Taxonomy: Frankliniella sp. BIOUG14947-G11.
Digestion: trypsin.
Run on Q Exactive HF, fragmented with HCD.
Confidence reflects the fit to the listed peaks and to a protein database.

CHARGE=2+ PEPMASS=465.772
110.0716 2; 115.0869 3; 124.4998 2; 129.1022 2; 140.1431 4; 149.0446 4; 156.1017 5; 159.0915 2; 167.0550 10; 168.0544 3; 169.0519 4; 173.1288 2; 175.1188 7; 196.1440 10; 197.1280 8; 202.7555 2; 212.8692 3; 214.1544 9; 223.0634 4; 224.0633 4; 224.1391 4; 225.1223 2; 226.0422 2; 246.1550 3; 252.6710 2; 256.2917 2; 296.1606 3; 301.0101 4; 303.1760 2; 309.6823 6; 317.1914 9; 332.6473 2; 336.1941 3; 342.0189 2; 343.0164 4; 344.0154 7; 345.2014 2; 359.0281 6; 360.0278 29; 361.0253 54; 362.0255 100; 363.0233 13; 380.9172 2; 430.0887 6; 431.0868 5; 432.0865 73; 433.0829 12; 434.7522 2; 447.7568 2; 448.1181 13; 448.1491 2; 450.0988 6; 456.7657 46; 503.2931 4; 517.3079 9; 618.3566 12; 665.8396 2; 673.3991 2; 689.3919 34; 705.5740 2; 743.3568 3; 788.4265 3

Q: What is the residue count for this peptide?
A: Peptide length = 8 residues.

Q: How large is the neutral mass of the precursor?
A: Neutral mass: 929.529 Da; formula: (m/z − 1.00728) × 2.

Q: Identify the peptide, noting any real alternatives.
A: QLATK(+72.02)AAR (confidence 90%)

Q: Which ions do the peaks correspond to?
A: y1 at 175.1188 | a2 at 214.1544 | b2-H2O at 224.1391 | b2-NH3 at 225.1223 | y2 at 246.1550 | b3-NH3 at 296.1606 | y5(2+) at 309.6823 | y3 at 317.1914 | y6-H2O(2+) at 336.1941 | y6(2+) at 345.2014 | p-H2O(2+) at 456.7657 | y4 at 517.3079 | y5 at 618.3566 | y6 at 689.3919

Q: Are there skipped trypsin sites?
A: Count: 0.

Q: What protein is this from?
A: Histone H3 (LOC113208472, A0A6J1SS14, Frankliniella occidentalis), residues 20 to 27; number of other genes with the same peptide: 2.